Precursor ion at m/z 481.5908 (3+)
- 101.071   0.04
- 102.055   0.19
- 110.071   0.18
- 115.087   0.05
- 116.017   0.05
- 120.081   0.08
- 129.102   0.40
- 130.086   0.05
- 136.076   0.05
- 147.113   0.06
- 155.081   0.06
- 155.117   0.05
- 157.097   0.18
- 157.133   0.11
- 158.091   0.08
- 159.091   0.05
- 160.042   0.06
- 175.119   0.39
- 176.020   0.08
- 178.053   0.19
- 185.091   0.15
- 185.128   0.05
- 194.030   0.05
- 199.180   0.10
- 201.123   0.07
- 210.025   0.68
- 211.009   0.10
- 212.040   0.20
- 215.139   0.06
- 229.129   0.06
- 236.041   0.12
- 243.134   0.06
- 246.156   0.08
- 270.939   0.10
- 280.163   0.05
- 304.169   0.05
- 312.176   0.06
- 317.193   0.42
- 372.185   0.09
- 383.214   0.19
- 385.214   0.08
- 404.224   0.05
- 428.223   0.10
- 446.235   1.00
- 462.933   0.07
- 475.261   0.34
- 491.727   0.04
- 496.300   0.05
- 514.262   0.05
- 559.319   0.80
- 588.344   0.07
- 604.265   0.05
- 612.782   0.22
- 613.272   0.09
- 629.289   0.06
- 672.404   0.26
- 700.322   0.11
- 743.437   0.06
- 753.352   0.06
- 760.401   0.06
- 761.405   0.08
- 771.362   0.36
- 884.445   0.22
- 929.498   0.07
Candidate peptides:
1. SPSNKDAALLEAAR (prob. 99%)
Molecular formula: C60H103N19O22; Mass error: -1.3 ppm; Explained intensity: 53%; Cleavages seen: 10 of 13; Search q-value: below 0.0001; Precursor neutral mass: 1441.751 Da; Order not fixed by the main ion series: S1-P2, S3-K5
Fragment matches: 446.235 y4 | 559.319 y5 | 317.193 y3 | 175.119 y1 | 771.362 b8 | 672.404 y6 | 884.445 b9 | 102.055 imm. E | 157.097 a2 | 185.091 b2 | 157.133 int(AL-CO) | 700.322 b7 | 428.223 y4-H2O | 246.156 y2 | 158.091 y1-NH3 | 929.498 y9 | 243.134 int(LE) | 229.129 y2-NH3 | 215.139 int(LE-CO) | 743.437 y7 | 753.352 b8-H2O | 629.289 b6 | 185.128 int(AL) | 280.163 y5(2+) | 514.262 b5

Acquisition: The study covers Homo sapiens and Mus musculus. The protease used was trypsin. Instrument: Q Exactive.